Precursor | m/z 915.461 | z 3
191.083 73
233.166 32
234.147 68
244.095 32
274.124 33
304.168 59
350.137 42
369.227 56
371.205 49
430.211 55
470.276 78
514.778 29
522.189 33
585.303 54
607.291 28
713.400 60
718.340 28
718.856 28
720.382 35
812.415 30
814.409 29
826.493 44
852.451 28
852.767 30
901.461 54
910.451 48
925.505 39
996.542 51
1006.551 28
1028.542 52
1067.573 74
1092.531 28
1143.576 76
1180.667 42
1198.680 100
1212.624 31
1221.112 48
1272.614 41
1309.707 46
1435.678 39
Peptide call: [Carbamyl]-FISGLNHLAALEYEDSDIKDVHSK (confidence 70%)
Observed mass: 2743.361 Da
Assigned peaks:
| m/z | ion |
|---|---|
| 234.147 | y2+ |
| 371.205 | y3+ |
| 470.276 | y4+ |
| 585.303 | y5+ |
| 713.400 | y6+ |
| 826.493 | y7+ |
| 1028.542 | y9+ |
| 514.778 | y9++ |
| 1143.576 | y10+ |
| 1272.614 | y11+ |
| 1435.678 | y12+ |
| 718.340 | y12++ |
| 910.451 | y16++ |
| 1092.531 | y19++ |
| 1221.112 | y22++ |
| 814.409 | y22+++ |
| 191.083 | b1+ |
| 304.168 | b2+ |
| 812.415 | b7+ |
| 925.505 | b8+ |
| 996.542 | b9+ |
| 1067.573 | b10+ |
| 1180.667 | b11+ |
| 1309.707 | b12+ |
| 430.211 | b4-H2O+ |

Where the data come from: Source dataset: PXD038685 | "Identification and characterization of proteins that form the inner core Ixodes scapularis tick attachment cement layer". The study's record names Ixodes scapularis and Oryctolagus cuniculus. Conditions of this sample: extract: urea protein extract, trypsin digest. Proteolysis: trypsin. The experiment used Q Exactive HF as its mass spectrometer.